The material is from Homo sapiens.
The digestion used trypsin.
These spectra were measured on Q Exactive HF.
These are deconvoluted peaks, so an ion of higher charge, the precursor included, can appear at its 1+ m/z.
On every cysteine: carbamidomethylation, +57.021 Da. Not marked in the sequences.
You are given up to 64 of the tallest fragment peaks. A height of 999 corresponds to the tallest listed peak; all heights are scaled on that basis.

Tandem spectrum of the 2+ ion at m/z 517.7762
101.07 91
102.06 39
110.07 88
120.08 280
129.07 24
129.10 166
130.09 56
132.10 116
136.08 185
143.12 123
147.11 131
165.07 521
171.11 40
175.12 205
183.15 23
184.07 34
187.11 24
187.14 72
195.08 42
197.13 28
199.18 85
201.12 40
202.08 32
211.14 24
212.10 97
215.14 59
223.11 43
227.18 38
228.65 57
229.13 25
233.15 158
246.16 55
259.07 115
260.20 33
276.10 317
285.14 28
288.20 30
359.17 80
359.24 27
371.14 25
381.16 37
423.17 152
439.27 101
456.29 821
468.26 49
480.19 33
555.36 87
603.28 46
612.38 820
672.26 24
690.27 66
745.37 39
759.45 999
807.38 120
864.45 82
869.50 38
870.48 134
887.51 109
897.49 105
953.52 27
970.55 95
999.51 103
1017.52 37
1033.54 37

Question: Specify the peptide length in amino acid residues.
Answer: A total of 9 residues.

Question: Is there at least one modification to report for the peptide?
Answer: Yes. Modification entry: oxidation on M1.

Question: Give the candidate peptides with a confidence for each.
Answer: M[+15.9949]QFGVPLAR
Confidence: secure

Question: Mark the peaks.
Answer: 101.07 (immonium Q); 120.08 (immonium F); 175.12 (y1+); 183.15 (PL-CO internal); 197.13 (VP internal); 211.14 (PL internal); 212.10 (b2-CH4SO+); 228.65 (y4++); 229.13 (y2-NH3+); 246.16 (y2+); 259.07 (b2-NH3+); 276.10 (b2+); 359.17 (b3-CH4SO+); 359.24 (y3+); 423.17 (b3+); 439.27 (y4-NH3+); 456.29 (y4+); 480.19 (b4+); 555.36 (y5+); 612.38 (y6+); 759.45 (y7+); 870.48 (y8-NH3+); 887.51 (y8+)

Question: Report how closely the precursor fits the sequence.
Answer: That is an error of 0.0 ppm, since the calculated m/z is 517.7762.

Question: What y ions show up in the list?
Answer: y1, y2, y3, y4, y5, y6, y7 and y8.

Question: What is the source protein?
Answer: Glutaryl-CoA dehydrogenase, mitochondrial (GCDH, Q92947), residues 320 to 328.